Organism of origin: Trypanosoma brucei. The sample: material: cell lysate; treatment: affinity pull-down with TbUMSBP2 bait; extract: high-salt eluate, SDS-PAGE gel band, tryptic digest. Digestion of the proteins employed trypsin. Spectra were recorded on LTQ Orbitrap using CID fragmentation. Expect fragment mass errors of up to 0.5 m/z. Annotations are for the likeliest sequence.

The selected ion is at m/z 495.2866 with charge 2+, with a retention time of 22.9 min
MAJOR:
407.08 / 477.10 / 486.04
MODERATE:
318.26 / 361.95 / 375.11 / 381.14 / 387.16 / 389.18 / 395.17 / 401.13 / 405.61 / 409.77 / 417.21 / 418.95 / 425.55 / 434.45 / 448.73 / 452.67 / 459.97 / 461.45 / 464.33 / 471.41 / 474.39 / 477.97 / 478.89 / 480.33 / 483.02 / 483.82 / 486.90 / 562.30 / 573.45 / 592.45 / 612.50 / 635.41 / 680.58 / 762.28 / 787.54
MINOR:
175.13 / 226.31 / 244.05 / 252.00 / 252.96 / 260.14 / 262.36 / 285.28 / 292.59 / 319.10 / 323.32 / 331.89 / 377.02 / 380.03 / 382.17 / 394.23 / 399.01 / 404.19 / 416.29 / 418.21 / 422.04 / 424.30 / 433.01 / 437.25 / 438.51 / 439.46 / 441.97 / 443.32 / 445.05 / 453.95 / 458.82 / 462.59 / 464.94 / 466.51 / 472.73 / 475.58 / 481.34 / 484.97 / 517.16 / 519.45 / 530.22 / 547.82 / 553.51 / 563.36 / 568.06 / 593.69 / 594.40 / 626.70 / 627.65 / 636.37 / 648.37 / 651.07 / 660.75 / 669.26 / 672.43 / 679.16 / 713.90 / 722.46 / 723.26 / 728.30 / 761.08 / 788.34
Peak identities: b3 318.26 | b4 417.21 | b4 iso1 418.21 | y8++ 445.05 | y4 474.39 | y4 iso1 475.58 | p-H2O++ 486.04 | y5 573.45 | y6 672.43 | y7 787.54 | y7 iso1 788.34
Suggested sequence: TTDVVVISR, probability 99%
Formula: C42H76N12O15
Monoisotopic mass: 988.5553 Da
Error: +3.4 ppm
Share of listed intensity explained: 18%
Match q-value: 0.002
Source protein: Uncharacterized protein (Tb10.61.3130, Q388M0)
Measured neutral mass: 988.559 Da
Stretches of unproven order: V6-R9